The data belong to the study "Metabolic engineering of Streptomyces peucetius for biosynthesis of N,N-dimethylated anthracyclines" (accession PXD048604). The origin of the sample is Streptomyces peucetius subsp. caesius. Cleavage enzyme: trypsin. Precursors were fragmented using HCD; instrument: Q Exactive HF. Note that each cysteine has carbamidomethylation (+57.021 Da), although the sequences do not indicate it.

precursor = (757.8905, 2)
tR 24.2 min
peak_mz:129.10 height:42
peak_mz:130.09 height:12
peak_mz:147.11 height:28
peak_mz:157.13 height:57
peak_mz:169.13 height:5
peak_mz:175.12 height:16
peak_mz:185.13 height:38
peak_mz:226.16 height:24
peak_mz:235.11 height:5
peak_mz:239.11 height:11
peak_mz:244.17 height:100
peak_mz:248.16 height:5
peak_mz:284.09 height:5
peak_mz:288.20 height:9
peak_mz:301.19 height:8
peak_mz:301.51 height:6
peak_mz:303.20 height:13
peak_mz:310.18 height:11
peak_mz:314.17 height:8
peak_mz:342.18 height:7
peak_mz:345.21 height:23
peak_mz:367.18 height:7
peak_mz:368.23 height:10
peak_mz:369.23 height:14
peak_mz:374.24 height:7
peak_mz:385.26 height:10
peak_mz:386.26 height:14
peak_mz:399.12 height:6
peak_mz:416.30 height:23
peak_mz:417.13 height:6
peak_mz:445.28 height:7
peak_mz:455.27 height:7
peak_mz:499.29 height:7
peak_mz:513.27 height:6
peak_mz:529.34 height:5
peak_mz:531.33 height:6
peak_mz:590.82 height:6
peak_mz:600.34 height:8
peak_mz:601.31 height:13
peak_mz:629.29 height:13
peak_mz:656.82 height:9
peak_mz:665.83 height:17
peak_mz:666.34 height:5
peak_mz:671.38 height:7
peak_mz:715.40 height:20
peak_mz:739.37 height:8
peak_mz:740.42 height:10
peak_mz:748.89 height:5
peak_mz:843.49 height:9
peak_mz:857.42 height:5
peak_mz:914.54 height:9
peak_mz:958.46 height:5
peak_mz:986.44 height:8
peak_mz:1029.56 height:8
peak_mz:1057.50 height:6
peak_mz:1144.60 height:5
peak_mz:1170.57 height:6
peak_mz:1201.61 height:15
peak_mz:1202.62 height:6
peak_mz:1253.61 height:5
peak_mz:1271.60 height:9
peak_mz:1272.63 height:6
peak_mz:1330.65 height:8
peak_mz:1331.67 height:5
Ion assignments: 129.10 (y1-H2O); 130.09 (y1-NH3); 147.11 (y1); 157.13 (a2); 185.13 (b2); 226.16 (y2-H2O); 244.17 (y2); 314.17 (b3); 345.21 (y3); 417.13 (internal EGDD); 529.34 (y5); 601.31 (y12²⁺); 656.82 (y13-H2O²⁺); 665.83 (y13²⁺); 715.40 (y7); 748.89 (parent-H2O²⁺); 843.49 (y8); 857.42 (b9); 914.54 (y9); 986.44 (b10); 1029.56 (y10); 1057.50 (b11); 1144.60 (y11); 1170.57 (b12); 1201.61 (y12); 1253.61 (b13-H2O); 1271.60 (b13); 1330.65 (y13)
Sequence: ALEGDDAKGEAITPK 99%
Chemical formula: C64H107N17O25
Calculated monoisotopic mass: 1513.7624 Da
Precursor error: +2.7 ppm
Intensity explained: 62%
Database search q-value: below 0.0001
Organism: Streptomyces peucetius